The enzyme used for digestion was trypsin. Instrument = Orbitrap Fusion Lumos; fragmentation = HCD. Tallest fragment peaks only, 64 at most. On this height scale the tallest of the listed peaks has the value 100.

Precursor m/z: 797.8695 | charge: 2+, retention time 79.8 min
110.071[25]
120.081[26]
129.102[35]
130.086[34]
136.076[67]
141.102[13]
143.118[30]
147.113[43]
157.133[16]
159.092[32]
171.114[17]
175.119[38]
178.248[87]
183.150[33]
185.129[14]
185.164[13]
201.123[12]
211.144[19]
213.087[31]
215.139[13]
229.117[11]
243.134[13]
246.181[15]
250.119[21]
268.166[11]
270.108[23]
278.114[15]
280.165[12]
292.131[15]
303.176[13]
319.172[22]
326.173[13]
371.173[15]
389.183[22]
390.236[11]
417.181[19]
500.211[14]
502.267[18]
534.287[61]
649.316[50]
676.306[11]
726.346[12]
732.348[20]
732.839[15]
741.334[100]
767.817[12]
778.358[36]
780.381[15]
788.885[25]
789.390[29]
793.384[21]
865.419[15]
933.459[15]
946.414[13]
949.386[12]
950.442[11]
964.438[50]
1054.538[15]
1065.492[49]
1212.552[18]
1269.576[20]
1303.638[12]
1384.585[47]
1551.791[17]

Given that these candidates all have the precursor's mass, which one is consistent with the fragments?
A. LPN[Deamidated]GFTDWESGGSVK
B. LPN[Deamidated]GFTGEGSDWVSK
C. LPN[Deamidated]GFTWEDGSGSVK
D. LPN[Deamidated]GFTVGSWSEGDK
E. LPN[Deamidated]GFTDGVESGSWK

C fits best. Matched b and y ions: 12 for A, 10 for B, 14 for C, 9 for D and 9 for E.

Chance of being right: 0.99
Assignments:
* 120.081 = imm(F)
* 129.102 = y1-H2O
* 130.086 = y1-NH3
* 147.113 = y1
* 159.092 = imm(W)
* 183.150 = a2
* 211.144 = b2
* 213.087 = int. PN[Deamidated]
* 246.181 = y2
* 270.108 = int. PN[Deamidated]G
* 326.173 = b3
* 390.236 = y4
* 417.181 = int. TWE
* 534.287 = y6
* 649.316 = y7
* 741.334 = y14++
* 778.358 = y8
* 964.438 = y9
* 1065.492 = y10
* 1212.552 = y11
* 1269.576 = y12
* 1384.585 = y13